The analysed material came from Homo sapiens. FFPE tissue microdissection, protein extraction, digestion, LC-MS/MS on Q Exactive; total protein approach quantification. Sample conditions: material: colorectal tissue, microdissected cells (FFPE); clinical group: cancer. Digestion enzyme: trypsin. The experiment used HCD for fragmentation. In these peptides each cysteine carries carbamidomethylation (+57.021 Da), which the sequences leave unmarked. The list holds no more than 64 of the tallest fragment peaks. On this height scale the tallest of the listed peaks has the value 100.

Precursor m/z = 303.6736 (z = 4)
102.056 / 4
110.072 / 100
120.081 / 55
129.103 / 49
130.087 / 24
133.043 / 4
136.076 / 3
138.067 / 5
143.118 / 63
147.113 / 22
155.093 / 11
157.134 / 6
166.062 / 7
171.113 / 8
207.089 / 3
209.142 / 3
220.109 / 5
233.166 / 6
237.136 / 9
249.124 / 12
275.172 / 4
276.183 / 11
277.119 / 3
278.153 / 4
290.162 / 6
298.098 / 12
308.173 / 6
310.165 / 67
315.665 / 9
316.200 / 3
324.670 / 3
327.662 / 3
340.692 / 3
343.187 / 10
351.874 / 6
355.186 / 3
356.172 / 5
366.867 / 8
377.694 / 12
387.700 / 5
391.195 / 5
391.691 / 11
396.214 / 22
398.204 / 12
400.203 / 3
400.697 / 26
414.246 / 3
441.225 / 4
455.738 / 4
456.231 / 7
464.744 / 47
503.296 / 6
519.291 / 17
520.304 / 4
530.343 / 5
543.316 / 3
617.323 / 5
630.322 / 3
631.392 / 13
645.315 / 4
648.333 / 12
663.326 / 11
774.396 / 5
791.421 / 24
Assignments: y1 = 147.113, y3 = 275.172, y5 = 530.343, y6 = 631.392, y6^2 = 316.200, y7 = 791.421, y7^2 = 396.214, y8^2 = 464.744, y8^3 = 310.165, y9^3 = 343.187, y10^3 = 366.867, y1-H2O = 129.103, y1-NH3 = 130.087, y4-NH3 = 414.246, y7-NH3 = 774.396, y7-NH3^2 = 387.700, y8-H2O^2 = 455.738, y8-NH3^2 = 456.231, a2 = 157.134, int. AV-CO = 143.118, int. AV = 171.113, int. VH-CO = 209.142, int. VH = 237.136, int. HC = 298.098, int. AVH = 308.173, imm. H = 110.072, imm. C(cam) = 133.043
Best candidate: IAVHCTVRGAK (very high)
PTMs: only the fixed ones
Precursor error: +4.0 ppm
Protein: Large ribosomal subunit protein uL5 (RPL11, P62913)
Position in protein: 68-78
Protein's organism: Homo sapiens